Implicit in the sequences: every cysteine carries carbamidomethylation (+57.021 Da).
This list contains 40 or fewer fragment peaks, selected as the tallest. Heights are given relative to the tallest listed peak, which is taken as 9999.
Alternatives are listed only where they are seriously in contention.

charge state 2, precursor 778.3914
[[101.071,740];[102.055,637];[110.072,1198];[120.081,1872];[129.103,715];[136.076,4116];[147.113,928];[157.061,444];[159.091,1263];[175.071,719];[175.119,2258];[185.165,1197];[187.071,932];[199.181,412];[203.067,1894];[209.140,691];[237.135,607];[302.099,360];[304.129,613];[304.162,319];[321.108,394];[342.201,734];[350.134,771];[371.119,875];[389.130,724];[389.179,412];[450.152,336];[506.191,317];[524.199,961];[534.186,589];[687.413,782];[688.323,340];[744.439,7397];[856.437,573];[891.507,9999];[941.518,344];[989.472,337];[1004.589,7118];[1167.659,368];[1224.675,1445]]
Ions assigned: imm(E) 102.055, imm(F) 120.081, imm(Y) 136.076, a2 175.071, y1 175.119, int(EG) 187.071, b2 203.067, int(DEG) 302.099, int(EGY) 350.134, b4-H2O 371.119, b4 389.130, b5-H2O 534.186, y6 687.413, y7 744.439, y8 891.507, y9 1004.589, y10 1167.659, y11 1224.675
Peptide call: SDEGYLFGTNAIIR - 99%
Calculated mass: 1554.7678 Da | Cleavages seen: 8 of 13 | From protein: GST N-terminal domain-containing protein (Tb06.3A7.90, Q585G2) | Protein positions: 59-72 | Protein's organism: Trypanosoma brucei | Neutral mass: 1554.768 Da | Residues whose order the peaks leave open: S1-D2, T9-I13

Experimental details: The sample is from Trypanosoma brucei. Experimental condition: material: cells; time: bloodstream form. Digestion was done with trypsin. Run on Q Exactive. Charge deconvolution was applied to those fragments whose charge was readable.